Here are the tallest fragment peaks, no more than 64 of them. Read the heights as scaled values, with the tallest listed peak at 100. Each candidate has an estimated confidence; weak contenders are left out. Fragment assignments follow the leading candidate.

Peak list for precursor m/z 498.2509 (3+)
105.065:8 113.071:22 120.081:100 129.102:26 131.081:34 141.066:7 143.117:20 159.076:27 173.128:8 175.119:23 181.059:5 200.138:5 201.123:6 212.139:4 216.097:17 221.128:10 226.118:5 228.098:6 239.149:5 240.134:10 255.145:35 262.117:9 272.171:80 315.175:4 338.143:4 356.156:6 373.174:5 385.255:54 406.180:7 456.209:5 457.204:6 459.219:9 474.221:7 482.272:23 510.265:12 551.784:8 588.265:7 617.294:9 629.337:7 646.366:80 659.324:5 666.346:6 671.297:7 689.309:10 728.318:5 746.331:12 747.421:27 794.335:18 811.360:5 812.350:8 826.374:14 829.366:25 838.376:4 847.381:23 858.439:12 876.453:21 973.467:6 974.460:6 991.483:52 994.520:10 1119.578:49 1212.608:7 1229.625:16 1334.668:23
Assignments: 120.081 -> Imm-F | 131.081 -> a2 | 141.066 -> b2-H2O | 159.076 -> b2 | 175.119 -> y1 | 216.097 -> int. SQ | 228.098 -> b3-H2O | 255.145 -> y2-NH3 | 262.117 -> int. FN | 272.171 -> y2 | 315.175 -> y5-NH3++ | 356.156 -> b4-H2O | 373.174 -> int. KDE | 385.255 -> y3 | 459.219 -> int. SQKD | 474.221 -> int. KDET | 482.272 -> y4-NH3 | 551.784 -> y9-NH3++ | 617.294 -> b6 | 629.337 -> y5-NH3 | 646.366 -> y5 | 659.324 -> y11-NH3++ | 728.318 -> b7-H2O | 746.331 -> b7 | 829.366 -> b8-H2O | 847.381 -> b8 | 858.439 -> y7-H2O | 876.453 -> y7 | 973.467 -> y8-H2O | 974.460 -> y8-NH3 | 991.483 -> y8 | 1119.578 -> y9 | 1229.625 -> y10-H2O | 1334.668 -> y11
Peptide candidates:
- GTSQKDETFNLPR - 99%
Molecular formula: C63H101N19O23; Error: -0.6 ppm; Intensity explained: 74%; Cleavages seen: 9 of 12; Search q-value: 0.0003; Residues whose order the peaks leave open: G1-T2, S3-Q4, F9-N10

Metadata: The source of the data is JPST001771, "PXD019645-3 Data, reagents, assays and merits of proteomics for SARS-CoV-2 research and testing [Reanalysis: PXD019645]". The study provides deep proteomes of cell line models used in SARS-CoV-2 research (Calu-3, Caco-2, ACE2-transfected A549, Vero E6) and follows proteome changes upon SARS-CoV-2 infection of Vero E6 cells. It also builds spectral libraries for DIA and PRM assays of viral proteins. Conditions of this sample: material: cells. Digestion of the proteins employed trypsin. For these measurements the instrument was Orbitrap Fusion Lumos.